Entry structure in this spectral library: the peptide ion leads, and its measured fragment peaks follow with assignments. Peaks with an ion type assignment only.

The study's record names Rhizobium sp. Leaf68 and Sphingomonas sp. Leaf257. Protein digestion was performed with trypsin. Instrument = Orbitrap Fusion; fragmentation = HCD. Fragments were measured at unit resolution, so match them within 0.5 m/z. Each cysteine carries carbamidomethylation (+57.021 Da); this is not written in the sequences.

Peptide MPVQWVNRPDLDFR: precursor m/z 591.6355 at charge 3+
120.04  49 imm F
157.11  29 y(1)-H2O
175.04  104 y(1)
201.14  121 a(2)
229.06  58 b(2)
305.23  29 y(2)-NH3
322.20  1000 y(2)
328.17  158 b(3)
456.13  40 b(4)
548.02  202 y(13)³⁺
550.29  79 y(4)
566.37  118 y(9)²⁺
642.26  30 b(5)
659.42  366 y(10)²⁺
714.70  132 y(11)-H2O²⁺ or y(11)-NH3²⁺
723.58  677 y(11)²⁺
762.39  56 y(6)
773.00  454 y(12)²⁺
821.57  549 y(13)²⁺
P(correct): 0.99

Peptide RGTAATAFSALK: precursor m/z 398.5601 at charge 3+
120.17  1000 imm F
129.12  443 a(1) or y(1)-H2O
147.12  570 y(1)
197.10  144 b(2)-NH3
242.18  112 y(2)-H2O
260.19  287 y(2)
315.19  178 b(3) or b(7)²⁺
331.28  230 y(3)
386.21  979 b(4)
387.26  207 b(4) iso1
418.26  582 y(4)
419.20  165 y(4) iso1
457.26  869 b(5)
458.22  159 b(5) iso1
558.31  302 b(6)
565.35  559 y(5)
566.36  162 y(5) iso1
629.36  188 b(7)
636.40  296 y(6)
P(correct): 0.99

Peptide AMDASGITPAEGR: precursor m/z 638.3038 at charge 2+
175.07  503 a(2) or y(1)
203.12  238 b(2)
232.18  216 y(2)
301.10  79 b(3)-NH3
318.15  616 b(3)
361.22  136 y(3)
389.19  123 b(4)
444.19  124 y(9)²⁺
458.22  64 b(5)-H2O
505.33  64 a(6)
515.21  83 b(6)-H2O
529.25  840 y(5)
530.24  137 y(5) iso1
533.29  123 b(6)
628.30  76 b(7)-H2O
629.62  175 prec-H2O²⁺
630.33  1000 y(6)
631.33  153 y(6) iso1
743.44  311 y(7)
800.45  759 y(8)
801.46  165 y(8) iso1
887.48  692 y(9)
888.50  165 y(9) iso1
958.49  193 y(10)
1073.51  261 y(11)
1074.44  73 y(11) iso1
P(correct): 0.99

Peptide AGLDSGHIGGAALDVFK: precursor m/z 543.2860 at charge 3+
120.14  209 imm F
129.11  467 b(2)
147.06  224 y(1)
197.15  55 y(3)²⁺
242.20  129 b(3)
276.14  72 y(2)-H2O
294.18  288 y(2)
357.31  56 b(4)
393.19  191 y(3)
394.27  60 y(3) iso1
508.20  144 y(4)
564.51  241 y(11)²⁺
621.34  101 y(5)
636.58  380 y(13)²⁺
684.96  210 y(14)-H2O²⁺
692.49  111 y(6)
694.02  1000 y(14)²⁺
750.85  230 y(15)²⁺
779.13  434 y(16)²⁺
820.45  136 y(8)
821.56  62 y(8) iso1
877.53  800 y(9)
878.48  337 y(9) iso1
990.65  276 y(10)
991.61  157 y(10) iso1
P(correct): 0.99

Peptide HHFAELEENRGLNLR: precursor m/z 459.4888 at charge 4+
120.09  510 imm F
158.07  72 y(1)-NH3
175.11  230 y(1)
211.70  230 b(3)²⁺
247.18  195 b(4)²⁺ or a(2)
258.09  195 y(4)²⁺ or b(2)-NH3
275.13  759 b(2)
288.24  56 y(2)
311.84  193 b(5)²⁺
402.32  128 y(3)
404.20  448 b(3)-H2O
405.24  141 b(3)-H2O iso1
422.03  988 y(7)²⁺ or b(10)³⁺
486.46  829 y(8)²⁺
493.34  203 b(4)
494.27  72 b(4) iso1
550.79  836 y(9)²⁺
572.32  194 y(5)
607.54  1000 y(10)²⁺
622.29  263 b(5)
662.82  212 y(11)-H2O²⁺
672.09  509 y(11)²⁺
707.55  117 y(12)²⁺
P(correct): 0.99

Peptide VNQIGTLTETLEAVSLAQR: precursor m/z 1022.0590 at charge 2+
175.08  126 y(1)
197.14  102 b(2)-NH3
214.13  274 b(2)
303.21  102 y(2)
314.17  79 a(3)
325.11  141 b(3)-NH3
342.16  1000 b(3)
356.21  136 y(3)-H2O
374.21  360 y(3)
375.22  68 y(3) iso1
427.26  95 a(4)
438.22  86 b(4)-NH3
455.24  180 b(4)
456.22  61 b(4) iso1
484.23  49 a(5)
487.29  127 y(4)
574.36  791 y(5)
575.27  248 y(5) iso1
595.33  85 b(6)-H2O
613.39  48 b(6)
673.43  258 y(6)
674.33  106 y(6) iso1
708.35  79 b(7)-H2O
709.49  105 b(7)-NH3
726.46  85 b(7)
744.49  299 y(7)
745.46  118 y(7) iso1
873.53  243 y(8)
874.51  146 y(8) iso1
986.61  123 y(9)
987.64  62 y(9) iso1
1087.72  168 y(10)
1088.66  108 y(10) iso1
P(correct): 0.99